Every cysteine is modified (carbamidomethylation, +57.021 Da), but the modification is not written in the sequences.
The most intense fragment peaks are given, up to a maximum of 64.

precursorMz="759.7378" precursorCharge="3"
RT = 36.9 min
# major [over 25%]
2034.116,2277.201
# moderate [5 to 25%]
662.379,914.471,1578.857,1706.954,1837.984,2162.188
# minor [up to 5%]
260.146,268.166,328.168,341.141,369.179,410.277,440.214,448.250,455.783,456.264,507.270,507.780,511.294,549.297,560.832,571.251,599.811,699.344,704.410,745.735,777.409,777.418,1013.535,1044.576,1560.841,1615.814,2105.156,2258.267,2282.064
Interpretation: DGAPVMKPGLLGQVHDLTATTR [99%]
PTMs: none | Chemical formula: C98H165N29O31S | Calculated mass: 2276.1947 Da | Precursor error: -1.4 ppm | Cleavages seen: 14 of 21 | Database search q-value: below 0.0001 | Protein: Glutamate-1-semialdehyde 2,1-aminomutase (CCNA_03241, A0A0H3CCT4) | Location: 192-213 | Protein's organism: Caulobacter vibrioides | Order not fixed by the main ion series: P8-L11, G12-Q13, A19-R22
Marked peaks:
268.166	internal APV
328.168	internal PVM
341.141	b4+
440.214	b5+
448.250	y4+
456.264	internal PVMK
507.270	y9++
549.297	y5+
571.251	b6+
599.811	y11++
662.379	y6+
699.344	b7+
777.409	y7+
914.471	y8+
1013.535	y9+
1044.576	y20-NH3++
1560.841	y15-H2O+
1578.857	y15+
1615.814	b16+
1706.954	y16+
1837.984	y17+
2034.116	y19+
2105.156	y20+
2162.188	y21+
2277.201	parent+

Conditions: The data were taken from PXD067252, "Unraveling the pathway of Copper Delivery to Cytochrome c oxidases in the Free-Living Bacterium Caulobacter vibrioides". Sample source (organism): Caulobacter vibrioides NA1000. Protein cleavage by trypsin. Instrument = timsTOF Pro.